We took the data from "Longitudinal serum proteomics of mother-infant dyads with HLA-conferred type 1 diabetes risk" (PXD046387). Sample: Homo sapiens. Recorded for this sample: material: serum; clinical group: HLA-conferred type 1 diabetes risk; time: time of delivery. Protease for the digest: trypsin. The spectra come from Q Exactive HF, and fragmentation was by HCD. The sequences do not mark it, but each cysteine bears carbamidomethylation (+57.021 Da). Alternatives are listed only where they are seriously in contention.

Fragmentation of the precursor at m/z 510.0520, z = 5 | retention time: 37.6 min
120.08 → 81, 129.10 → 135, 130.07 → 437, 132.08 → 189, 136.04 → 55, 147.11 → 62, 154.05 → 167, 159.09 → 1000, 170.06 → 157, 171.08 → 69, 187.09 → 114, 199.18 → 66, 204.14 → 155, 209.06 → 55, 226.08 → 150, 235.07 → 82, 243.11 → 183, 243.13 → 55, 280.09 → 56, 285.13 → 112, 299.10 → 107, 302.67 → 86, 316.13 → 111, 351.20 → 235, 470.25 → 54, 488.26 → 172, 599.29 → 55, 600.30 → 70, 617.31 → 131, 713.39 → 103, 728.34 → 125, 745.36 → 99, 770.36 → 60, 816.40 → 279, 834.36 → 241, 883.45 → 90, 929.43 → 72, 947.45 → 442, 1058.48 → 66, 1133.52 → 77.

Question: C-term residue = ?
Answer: The residue is lysine (K).

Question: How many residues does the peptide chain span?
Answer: Its length is 22 residues.

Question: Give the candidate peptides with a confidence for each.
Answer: SM[Oxidation]GGKEDLIWELLNQAQEHFGK, probability 99%

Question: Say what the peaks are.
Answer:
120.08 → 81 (Imm-F), 129.10 → 135 (y1-H2O+), 130.07 → 437 (unassigned), 132.08 → 189 (unassigned), 136.04 → 55 (unassigned), 147.11 → 62 (y1+), 154.05 → 167 (unassigned), 159.09 → 1000 (Imm-W), 170.06 → 157 (unassigned), 171.08 → 69 (b2-CH4SO+), 187.09 → 114 (unassigned), 199.18 → 66 (unassigned), 204.14 → 155 (y2+), 209.06 → 55 (unassigned), 226.08 → 150 (unassigned), 235.07 → 82 (b2+), 243.11 → 183 (internal NQ), 243.13 → 55 (internal EL), 280.09 → 56 (unassigned), 285.13 → 112 (internal HF), 299.10 → 107 (unassigned), 302.67 → 86 (unassigned), 316.13 → 111 (internal WE), 351.20 → 235 (y3+), 470.25 → 54 (unassigned), 488.26 → 172 (y4+), 599.29 → 55 (y5-H2O+), 600.30 → 70 (unassigned), 617.31 → 131 (y5+), 713.39 → 103 (unassigned), 728.34 → 125 (y6-NH3+), 745.36 → 99 (y6+), 770.36 → 60 (b8-CH4SO+), 816.40 → 279 (y7+), 834.36 → 241 (b8+), 883.45 → 90 (b9-CH4SO+), 929.43 → 72 (b9-H2O+), 947.45 → 442 (b9+), 1058.48 → 66 (y9+), 1133.52 → 77 (b10+).

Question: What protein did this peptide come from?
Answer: Serotransferrin (TF, P02787), residues 274 to 295.

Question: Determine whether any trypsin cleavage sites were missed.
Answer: 1 in total, after K5.

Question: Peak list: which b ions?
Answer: b2, b8, b9 and b10.

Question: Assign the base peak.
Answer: The peak at m/z 159.09 is Imm-W: the immonium ion of tryptophan.